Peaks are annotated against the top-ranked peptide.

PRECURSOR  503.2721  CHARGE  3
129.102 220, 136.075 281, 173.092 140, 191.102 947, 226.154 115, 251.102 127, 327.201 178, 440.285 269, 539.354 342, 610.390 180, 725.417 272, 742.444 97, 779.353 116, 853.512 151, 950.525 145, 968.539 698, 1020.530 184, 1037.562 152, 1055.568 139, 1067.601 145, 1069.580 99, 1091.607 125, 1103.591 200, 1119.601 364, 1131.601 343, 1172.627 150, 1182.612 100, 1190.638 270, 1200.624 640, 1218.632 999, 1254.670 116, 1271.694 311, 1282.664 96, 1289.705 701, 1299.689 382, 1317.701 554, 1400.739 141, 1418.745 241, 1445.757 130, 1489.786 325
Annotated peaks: y2 at 191.102, b3 at 327.201, b4 at 440.285, b5 at 539.354, b6 at 610.390, b7 at 725.417, b8 at 853.512, b9 at 968.539, b10 at 1131.601, b11 at 1218.632, b12 at 1317.701, b13 at 1418.745, y2-H2O at 173.092, b9-H2O at 950.525, b11-H2O at 1200.624, b12-H2O at 1299.689, b13-H2O at 1400.739, a11 at 1190.638, a12 at 1289.705, internal-PK at 226.154, internal-YS at 251.102, imm(Y) at 136.075
Proposed peptides:
1. TPKIVADKDYSVTA	0.99
Formula: C67H110N16O23
Share of listed intensity explained: 73%
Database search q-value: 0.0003
Protein's organism: Bos taurus

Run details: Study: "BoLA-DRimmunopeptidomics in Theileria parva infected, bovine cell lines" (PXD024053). Sample origin: Bos taurus. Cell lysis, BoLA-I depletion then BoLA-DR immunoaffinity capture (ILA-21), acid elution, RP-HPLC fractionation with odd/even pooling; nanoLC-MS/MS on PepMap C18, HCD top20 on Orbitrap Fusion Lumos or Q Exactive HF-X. Note that the peptides were measured with no protease digestion.